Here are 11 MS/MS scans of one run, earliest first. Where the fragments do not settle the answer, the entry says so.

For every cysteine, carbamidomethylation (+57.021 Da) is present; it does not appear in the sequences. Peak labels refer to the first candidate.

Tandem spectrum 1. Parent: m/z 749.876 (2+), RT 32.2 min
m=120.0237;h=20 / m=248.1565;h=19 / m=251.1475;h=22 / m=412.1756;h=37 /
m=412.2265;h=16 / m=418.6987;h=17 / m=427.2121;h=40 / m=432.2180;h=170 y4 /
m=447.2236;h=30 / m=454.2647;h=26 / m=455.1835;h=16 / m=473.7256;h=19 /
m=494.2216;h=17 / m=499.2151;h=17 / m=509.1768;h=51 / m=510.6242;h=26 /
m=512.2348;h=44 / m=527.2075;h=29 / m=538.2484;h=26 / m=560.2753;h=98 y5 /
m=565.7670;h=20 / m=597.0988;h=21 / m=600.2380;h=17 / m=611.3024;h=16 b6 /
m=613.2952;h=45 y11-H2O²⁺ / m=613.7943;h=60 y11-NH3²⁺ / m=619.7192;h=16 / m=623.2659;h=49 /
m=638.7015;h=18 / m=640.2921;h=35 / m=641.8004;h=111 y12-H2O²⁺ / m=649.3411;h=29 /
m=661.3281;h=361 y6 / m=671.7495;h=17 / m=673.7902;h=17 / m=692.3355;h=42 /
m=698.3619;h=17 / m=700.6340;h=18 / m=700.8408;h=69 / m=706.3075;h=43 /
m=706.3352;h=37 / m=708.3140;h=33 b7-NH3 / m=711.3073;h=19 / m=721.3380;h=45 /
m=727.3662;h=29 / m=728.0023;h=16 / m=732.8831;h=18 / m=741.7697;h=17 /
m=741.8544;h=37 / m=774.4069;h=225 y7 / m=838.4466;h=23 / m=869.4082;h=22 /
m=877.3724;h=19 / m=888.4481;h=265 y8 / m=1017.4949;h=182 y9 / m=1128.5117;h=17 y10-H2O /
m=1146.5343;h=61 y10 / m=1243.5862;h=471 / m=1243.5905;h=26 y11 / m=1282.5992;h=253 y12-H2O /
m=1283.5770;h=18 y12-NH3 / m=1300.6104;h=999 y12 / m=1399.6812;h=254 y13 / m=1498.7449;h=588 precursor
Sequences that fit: {"VVGPEENLTQGEAR": "99%"}
PTMs: none

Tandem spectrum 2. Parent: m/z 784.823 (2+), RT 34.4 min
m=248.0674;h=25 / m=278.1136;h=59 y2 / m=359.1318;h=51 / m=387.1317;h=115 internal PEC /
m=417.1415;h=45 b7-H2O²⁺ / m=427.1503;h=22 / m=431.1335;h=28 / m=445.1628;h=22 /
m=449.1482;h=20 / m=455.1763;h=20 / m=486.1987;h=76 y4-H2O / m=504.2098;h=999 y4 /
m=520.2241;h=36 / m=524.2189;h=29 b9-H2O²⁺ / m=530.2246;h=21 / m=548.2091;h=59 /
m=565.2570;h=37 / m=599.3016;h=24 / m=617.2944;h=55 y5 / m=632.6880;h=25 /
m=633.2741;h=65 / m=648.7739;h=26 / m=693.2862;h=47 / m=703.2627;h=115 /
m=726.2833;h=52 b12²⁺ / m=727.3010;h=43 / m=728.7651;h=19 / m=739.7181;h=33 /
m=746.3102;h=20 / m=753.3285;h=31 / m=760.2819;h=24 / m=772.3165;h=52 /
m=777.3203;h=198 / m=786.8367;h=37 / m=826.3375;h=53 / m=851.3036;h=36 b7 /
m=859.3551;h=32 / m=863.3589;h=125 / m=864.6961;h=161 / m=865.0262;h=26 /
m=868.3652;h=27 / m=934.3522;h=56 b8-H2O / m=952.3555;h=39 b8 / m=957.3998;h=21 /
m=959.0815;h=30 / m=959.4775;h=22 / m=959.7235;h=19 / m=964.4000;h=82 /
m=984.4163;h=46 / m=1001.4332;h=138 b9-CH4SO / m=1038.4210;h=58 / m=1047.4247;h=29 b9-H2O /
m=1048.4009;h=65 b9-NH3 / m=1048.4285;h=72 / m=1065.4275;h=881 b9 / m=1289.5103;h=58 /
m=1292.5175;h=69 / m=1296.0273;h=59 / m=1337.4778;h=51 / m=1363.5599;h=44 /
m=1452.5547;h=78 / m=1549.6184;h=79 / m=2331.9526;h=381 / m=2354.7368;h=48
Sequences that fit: {"KCNDGEM[+15.9949]TLPECV": "90%"}
PTMs: oxidation on M7 | From protein: Complement receptor type 2-like (LOC113039896, A0A6P6J1A7)

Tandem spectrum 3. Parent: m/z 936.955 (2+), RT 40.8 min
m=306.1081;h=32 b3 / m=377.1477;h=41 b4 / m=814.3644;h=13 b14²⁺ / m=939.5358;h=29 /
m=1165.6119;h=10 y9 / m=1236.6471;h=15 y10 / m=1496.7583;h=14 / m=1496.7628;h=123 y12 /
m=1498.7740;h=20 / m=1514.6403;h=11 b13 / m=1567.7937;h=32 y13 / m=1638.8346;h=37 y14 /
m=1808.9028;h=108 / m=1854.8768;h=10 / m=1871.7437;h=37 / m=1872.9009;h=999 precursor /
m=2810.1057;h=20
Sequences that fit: {"SM[+15.9949]AAPYAEEYKEQLVK": "90%"}
PTMs: oxidation on M2 | From protein: Apolipoprotein A-I (LOC113077258, A0A6P6N8U2)

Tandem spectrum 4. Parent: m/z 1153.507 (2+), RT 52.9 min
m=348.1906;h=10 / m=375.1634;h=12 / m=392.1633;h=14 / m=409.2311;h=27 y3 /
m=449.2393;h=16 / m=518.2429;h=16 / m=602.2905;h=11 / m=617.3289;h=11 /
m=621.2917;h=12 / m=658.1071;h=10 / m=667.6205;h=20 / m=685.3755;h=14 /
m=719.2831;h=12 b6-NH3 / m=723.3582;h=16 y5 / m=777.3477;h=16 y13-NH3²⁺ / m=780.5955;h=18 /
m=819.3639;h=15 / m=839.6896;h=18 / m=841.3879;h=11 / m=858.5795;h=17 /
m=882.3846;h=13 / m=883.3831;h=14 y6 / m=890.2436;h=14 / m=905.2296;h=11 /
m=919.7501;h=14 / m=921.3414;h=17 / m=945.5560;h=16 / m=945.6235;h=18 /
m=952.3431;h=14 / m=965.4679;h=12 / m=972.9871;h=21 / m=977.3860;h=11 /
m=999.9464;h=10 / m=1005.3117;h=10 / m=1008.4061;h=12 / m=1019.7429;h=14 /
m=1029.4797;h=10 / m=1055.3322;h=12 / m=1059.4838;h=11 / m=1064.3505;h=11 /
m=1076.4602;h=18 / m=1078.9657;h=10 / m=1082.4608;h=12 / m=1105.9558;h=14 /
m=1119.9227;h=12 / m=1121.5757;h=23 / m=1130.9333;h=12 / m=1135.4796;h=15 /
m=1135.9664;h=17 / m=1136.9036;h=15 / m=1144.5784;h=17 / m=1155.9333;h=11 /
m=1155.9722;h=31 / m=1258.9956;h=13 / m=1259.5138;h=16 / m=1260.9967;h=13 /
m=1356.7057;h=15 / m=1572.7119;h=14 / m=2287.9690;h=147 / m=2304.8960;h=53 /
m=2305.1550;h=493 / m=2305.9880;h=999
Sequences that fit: {"CLGNQYTLAEDSACQWPHR": "60%", "anything else": "40%"}

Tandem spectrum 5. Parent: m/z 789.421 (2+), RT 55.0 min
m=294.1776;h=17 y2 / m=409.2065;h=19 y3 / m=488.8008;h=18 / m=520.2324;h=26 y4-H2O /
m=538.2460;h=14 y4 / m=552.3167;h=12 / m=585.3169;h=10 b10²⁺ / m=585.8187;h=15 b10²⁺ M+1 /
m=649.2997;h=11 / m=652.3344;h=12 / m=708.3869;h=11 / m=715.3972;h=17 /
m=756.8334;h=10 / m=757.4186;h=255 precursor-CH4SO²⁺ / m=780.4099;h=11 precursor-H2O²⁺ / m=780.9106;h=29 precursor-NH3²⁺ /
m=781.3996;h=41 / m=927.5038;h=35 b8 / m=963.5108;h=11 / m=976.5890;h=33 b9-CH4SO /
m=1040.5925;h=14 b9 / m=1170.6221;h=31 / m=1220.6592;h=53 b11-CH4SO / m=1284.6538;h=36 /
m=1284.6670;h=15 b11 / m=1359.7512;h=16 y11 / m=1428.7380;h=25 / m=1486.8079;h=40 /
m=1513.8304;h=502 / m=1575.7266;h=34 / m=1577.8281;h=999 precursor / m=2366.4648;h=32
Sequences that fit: {"AM[+15.9949]QLRPTLIEDFK": "90%"}
PTMs: oxidation on M2

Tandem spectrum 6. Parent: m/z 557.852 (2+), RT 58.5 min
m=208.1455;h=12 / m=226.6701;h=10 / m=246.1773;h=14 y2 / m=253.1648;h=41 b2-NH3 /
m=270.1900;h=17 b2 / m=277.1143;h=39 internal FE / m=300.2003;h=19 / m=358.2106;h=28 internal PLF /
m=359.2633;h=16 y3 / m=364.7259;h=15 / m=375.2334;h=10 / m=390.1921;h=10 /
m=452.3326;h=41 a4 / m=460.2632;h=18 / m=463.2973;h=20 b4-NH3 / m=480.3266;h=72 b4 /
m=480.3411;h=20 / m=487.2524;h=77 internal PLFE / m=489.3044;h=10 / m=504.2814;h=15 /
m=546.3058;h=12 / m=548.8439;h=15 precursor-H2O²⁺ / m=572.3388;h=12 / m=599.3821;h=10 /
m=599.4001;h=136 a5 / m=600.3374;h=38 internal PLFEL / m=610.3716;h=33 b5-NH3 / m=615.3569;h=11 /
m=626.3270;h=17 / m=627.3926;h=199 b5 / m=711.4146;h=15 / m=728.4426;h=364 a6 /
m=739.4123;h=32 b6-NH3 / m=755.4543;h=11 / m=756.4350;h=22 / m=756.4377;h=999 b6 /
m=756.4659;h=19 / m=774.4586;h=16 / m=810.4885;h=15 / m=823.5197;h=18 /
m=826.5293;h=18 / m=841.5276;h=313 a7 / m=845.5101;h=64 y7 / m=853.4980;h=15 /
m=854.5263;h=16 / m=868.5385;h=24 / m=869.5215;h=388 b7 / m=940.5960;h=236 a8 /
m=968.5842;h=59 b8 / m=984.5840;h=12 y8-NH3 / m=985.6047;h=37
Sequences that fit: {"LRPLFELVK": "99%"}
PTMs: none | From protein: Complement component C7 (c7b, A0A6P6M1N7)

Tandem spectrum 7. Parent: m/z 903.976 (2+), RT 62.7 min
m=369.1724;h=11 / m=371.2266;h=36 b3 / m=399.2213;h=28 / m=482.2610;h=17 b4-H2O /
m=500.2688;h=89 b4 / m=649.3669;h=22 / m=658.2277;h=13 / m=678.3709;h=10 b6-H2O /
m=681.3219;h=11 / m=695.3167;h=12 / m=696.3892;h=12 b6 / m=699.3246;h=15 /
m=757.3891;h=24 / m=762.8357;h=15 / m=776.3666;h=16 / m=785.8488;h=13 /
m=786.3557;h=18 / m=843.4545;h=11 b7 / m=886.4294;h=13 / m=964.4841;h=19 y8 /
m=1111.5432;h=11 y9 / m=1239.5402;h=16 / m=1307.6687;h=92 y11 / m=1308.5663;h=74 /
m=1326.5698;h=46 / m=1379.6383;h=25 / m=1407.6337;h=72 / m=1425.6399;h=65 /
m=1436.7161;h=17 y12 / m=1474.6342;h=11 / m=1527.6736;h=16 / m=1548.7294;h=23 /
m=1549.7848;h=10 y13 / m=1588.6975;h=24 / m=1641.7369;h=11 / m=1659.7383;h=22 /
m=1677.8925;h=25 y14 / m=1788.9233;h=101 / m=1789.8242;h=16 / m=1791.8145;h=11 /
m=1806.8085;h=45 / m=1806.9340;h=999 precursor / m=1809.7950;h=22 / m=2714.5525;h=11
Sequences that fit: {"EKLEPVFQEYAALNR": "90%"}
PTMs: none | From protein: Apolipoprotein A-I (LOC113077258, A0A6P6N8U2)

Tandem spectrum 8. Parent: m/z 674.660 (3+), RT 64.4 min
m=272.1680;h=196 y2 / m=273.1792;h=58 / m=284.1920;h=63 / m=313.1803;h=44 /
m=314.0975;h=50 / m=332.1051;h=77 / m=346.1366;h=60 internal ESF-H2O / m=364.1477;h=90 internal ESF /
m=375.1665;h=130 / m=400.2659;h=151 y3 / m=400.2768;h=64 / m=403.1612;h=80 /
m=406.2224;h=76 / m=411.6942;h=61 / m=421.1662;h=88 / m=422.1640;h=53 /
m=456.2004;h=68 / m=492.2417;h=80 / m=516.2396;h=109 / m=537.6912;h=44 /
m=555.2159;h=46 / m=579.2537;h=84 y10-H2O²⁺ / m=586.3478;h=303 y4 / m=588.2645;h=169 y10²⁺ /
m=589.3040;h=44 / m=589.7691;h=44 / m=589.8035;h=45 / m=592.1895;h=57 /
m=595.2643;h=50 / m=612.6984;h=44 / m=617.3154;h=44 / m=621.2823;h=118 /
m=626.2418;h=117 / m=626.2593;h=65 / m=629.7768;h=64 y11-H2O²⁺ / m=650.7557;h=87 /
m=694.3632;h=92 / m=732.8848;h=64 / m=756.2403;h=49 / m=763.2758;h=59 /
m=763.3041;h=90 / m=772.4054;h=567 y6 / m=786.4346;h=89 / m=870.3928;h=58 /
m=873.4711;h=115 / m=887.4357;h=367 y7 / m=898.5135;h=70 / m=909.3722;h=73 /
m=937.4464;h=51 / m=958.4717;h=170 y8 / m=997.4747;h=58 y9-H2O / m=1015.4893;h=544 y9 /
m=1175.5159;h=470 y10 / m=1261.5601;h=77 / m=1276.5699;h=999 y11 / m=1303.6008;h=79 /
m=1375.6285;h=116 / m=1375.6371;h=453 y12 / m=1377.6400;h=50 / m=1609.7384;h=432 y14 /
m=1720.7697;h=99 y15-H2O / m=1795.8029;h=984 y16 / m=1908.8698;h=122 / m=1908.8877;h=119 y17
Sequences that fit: {"LLGESFVTCGADGEWKPR": "99%"}
PTMs: only the fixed ones | From protein: Complement receptor type 1-like (LOC113065832, A0A6P6M9C4)

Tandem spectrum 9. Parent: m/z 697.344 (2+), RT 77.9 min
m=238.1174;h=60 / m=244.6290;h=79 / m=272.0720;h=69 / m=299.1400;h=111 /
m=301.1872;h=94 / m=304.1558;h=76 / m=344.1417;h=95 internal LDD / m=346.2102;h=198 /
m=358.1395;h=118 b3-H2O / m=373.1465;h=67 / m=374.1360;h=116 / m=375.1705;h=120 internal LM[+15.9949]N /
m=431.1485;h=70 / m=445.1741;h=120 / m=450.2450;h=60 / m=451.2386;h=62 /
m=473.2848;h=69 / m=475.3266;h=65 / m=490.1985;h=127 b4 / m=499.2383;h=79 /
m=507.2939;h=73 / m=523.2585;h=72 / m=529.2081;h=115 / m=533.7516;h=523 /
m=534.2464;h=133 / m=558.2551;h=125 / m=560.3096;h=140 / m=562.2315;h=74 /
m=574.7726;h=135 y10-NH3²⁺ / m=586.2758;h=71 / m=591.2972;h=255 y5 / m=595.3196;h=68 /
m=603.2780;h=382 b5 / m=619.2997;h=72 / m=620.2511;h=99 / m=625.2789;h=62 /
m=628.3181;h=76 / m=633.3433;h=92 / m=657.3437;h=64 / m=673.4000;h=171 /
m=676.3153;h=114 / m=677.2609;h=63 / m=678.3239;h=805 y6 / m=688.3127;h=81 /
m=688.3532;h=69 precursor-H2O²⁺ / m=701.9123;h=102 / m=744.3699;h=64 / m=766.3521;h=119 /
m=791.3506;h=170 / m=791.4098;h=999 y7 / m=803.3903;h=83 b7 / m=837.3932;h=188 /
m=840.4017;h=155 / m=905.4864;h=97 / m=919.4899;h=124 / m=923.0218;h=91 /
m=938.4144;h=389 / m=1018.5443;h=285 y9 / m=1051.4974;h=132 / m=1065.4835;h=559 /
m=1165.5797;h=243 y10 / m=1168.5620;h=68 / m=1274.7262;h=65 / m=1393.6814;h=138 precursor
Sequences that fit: {"DLM[+15.9949]NLISTLDDK": "99%"}
PTMs: oxidation on M3 | From protein: Leucine-rich repeat-containing protein DDB_G0290503 (LOC113044981, A0A6P6JM75)

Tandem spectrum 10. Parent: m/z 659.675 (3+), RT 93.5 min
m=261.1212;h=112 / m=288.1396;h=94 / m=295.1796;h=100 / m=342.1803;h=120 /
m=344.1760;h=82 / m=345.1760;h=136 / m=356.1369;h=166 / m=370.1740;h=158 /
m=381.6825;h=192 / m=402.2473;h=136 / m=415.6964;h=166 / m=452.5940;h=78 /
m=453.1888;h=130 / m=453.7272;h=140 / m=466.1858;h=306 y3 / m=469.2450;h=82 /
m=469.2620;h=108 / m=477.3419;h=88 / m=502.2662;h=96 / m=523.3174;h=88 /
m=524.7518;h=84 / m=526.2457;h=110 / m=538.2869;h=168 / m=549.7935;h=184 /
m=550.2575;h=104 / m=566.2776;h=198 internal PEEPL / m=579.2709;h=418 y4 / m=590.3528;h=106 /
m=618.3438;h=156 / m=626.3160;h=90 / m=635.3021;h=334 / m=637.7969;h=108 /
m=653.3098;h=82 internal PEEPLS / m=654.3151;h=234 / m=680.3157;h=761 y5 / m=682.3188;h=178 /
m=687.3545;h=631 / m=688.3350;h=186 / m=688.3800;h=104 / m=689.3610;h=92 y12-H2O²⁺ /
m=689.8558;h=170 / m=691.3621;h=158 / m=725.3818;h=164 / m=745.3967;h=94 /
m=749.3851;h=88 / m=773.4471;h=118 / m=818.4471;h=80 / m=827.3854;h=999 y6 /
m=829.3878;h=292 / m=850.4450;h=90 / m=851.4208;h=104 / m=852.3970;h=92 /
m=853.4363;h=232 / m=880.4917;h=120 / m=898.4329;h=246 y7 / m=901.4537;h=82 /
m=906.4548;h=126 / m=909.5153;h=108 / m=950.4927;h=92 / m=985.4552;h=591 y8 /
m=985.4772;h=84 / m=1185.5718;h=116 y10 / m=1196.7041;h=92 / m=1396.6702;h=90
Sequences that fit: {"LLPEEPLSLSAFTLCMR": "90%"}
PTMs: only the fixed ones | From protein: Pentraxin family member (LOC113042068, A0A0H4FPB4)

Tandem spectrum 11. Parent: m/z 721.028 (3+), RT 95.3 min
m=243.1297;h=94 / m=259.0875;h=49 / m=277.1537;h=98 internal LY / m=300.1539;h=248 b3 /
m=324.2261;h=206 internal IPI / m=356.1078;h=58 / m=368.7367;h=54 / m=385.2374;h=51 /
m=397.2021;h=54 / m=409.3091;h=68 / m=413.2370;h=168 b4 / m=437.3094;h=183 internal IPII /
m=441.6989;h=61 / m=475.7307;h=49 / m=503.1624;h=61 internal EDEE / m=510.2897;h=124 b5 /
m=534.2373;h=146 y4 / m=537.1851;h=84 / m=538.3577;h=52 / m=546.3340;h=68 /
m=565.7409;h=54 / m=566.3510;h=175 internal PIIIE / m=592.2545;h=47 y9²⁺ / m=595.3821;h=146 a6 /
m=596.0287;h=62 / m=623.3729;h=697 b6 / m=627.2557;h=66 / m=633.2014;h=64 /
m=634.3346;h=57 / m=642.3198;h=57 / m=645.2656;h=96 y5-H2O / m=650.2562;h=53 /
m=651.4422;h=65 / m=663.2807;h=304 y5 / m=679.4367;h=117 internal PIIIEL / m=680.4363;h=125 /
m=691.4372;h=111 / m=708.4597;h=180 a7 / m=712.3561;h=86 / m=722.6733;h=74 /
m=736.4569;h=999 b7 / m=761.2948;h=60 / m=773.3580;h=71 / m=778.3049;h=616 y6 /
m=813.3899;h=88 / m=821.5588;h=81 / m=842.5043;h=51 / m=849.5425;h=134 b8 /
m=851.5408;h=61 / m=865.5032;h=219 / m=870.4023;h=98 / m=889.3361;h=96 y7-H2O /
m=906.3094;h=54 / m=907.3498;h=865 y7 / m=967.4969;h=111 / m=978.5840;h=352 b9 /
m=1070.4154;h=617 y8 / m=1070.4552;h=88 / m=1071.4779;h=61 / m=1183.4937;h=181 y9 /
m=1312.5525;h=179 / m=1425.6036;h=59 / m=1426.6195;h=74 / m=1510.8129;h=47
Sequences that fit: {"IGEIPIIIELYEDEEEEK": "99%"}
PTMs: none | From protein: Complement C4-B isoform X1 (c4b, A0A6P6R371)

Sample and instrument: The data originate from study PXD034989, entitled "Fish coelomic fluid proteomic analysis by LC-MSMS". The enzyme used for digestion was trypsin. MS instrument: timsTOF Pro.